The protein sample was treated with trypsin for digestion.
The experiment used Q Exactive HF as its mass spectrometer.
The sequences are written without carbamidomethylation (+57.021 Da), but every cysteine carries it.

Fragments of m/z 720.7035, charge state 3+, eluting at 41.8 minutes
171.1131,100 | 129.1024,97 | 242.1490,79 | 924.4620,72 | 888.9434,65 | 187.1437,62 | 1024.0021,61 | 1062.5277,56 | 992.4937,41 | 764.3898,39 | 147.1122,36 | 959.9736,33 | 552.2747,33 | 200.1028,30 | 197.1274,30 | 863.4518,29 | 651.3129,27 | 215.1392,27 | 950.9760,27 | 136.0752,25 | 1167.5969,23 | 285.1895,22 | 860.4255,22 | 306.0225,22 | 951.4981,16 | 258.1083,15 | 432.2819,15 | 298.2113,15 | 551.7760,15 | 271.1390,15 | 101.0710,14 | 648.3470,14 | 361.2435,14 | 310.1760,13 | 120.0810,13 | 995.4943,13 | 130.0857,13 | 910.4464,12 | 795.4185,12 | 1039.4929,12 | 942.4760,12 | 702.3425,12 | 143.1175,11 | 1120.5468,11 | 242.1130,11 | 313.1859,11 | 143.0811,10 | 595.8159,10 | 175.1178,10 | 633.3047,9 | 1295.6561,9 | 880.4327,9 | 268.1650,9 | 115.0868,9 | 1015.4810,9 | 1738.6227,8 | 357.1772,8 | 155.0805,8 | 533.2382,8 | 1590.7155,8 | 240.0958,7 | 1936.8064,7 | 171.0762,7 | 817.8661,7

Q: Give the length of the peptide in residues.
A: 20 residues in total.

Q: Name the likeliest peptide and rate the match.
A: LGAAAGFNYKKEDFSEATLK
How sure: very high, 99%

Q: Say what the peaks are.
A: 147.1122 y1; 361.2435 y3; 432.2819 y4; 648.3470 y6; 795.4185 y7; 910.4464 y8; 1039.4929 y9; 1167.5969 y10; 860.4255 y14++; 888.9434 y15++; 924.4620 y16++; 959.9736 y17++; 995.4943 y18++; 1024.0021 y19++; 171.1131 b2; 242.1490 b3; 313.1859 b4; 950.9760 b18++; 129.1024 y1-H2O; 130.0857 y1-NH3; 880.4327 y15-NH3++; 1015.4810 y19-NH3++; 143.1175 a2; 285.1895 a4; 115.0868 internal AA-CO; 143.0811 internal AA; 187.1437 internal TL-CO; 197.1274 internal TL-H2O; 200.1028 internal GAA; 215.1392 internal TL; 271.1390 internal GAAA; 120.0810 F immonium; 136.0752 Y immonium

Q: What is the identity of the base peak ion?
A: m/z 171.1131 represents b2, namely the first 2 residues (LG), charge 1+.

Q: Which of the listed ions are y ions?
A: y1, y3, y4, y6, y7, y8, y9, y10, y14, y15, y16, y17, y18 and y19.

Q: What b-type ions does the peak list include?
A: b2, b3, b4 and b18.

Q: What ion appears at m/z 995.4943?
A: The peak at m/z 995.4943 is assigned to y18++, which represents the last 18 residues (AAAGFNYKKEDFSEATLK), charge 2+.